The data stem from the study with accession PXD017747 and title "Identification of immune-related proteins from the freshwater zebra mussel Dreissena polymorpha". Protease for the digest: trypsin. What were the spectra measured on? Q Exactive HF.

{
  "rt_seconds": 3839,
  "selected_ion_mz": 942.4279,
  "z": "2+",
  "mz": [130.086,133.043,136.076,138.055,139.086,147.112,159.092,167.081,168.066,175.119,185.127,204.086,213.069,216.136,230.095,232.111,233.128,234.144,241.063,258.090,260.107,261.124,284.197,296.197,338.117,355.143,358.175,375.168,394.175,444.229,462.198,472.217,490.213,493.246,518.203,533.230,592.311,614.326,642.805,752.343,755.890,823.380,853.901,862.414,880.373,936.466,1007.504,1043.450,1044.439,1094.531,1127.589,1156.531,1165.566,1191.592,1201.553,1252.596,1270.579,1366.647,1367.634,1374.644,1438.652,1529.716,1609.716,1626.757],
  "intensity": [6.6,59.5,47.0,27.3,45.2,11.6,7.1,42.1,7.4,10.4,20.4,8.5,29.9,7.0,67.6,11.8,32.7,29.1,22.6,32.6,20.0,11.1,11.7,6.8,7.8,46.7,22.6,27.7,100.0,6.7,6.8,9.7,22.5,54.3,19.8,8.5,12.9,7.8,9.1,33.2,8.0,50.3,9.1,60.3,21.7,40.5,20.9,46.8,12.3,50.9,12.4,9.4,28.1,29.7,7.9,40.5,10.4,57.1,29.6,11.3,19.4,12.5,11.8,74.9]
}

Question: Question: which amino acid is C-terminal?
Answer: Lysine, symbol K.

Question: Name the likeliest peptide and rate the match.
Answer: {"C(cam)PPYNSASALAC(cam)VVC(cam)SK": "99%"}

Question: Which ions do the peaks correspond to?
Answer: y(1)+ 147.112, y(2)+ 234.144, y(3)+ 394.175, y(4)+ 493.246, y(5)+ 592.311, y(6)+ 752.343, y(7)+ 823.380, y(8)+ 936.466, y(9)+ 1007.504, y(10)+ 1094.531, y(11)+ 1165.566, y(12)+ 1252.596, y(13)+ 1366.647, y(14)+ 1529.716, y(15)+ 1626.757, y(16)++ 862.414, b(2)+ 258.090, b(3)+ 355.143, b(4)+ 518.203, y(1)-NH3+ 130.086, y(2)-H2O+ 216.136, y(15)-NH3+ 1609.716, y(16)-NH3++ 853.901, b(10)-H2O+ 1043.450, b(10)-NH3+ 1044.439, a(1)+ 133.043, a(2)+ 230.095, a(4)+ 490.213, int AL 185.127, int C(cam)V-CO 232.111, int PY-CO 233.128, int C(cam)V 260.107, int PY 261.124, int PPY 358.175, int PYN 375.168, int LAC(cam)V 444.229, int PYNS 462.198, int PPYN 472.217, immonium Y 136.076

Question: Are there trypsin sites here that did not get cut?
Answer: The peptide contains none.

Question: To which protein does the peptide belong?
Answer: Uncharacterized protein (DPMN_096589, A0A9D4L9P0), residues 253 to 269 (shared; other genes: 3).

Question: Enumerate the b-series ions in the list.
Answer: b2, b3 and b4.

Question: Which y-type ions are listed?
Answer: y1, y2, y3, y4, y5, y6, y7, y8, y9, y10, y11, y12, y13, y14, y15 and y16.